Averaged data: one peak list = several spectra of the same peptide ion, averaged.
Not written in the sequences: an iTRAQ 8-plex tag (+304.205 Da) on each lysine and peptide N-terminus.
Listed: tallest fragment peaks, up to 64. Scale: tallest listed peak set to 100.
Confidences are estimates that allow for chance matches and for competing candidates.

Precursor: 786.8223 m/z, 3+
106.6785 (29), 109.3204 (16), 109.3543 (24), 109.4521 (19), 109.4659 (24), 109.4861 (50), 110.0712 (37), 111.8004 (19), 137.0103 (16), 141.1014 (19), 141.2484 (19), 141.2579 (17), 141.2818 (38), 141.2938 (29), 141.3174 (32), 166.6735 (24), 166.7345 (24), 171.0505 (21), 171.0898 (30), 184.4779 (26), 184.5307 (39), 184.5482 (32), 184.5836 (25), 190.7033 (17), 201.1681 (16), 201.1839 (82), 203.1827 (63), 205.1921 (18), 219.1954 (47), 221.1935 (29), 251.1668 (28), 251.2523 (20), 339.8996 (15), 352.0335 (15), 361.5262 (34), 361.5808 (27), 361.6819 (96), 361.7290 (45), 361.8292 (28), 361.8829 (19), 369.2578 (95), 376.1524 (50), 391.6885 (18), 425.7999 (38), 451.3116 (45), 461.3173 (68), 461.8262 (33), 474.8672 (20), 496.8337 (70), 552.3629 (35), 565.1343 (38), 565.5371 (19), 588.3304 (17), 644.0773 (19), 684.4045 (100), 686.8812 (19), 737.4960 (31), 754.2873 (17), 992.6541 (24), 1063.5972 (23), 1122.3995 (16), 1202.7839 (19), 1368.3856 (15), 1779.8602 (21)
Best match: KIAAPYDLVVQTK (0.99)
Chemical formula: C88[13C]21H184N25[15N]3O28
Calculated monoisotopic mass: 2357.4450 Da
Intensity explained: 29%
Organism: Arabidopsis thaliana
Order taken from the database: P5-D7, L8-Q11
Annotated peaks:
b1(2+) 369.2578
int(PYD) 376.1524
b2(2+) 425.7999
y1 451.3116
b3(2+) 461.3173
b3(2+) isotope 461.8262
b4(2+) 496.8337
y2 552.3629
b7(2+) 684.4045
b1 737.4960
b4 992.6541

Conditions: This sample is of Arabidopsis thaliana origin. For these spectra the fragmentation method was HCD.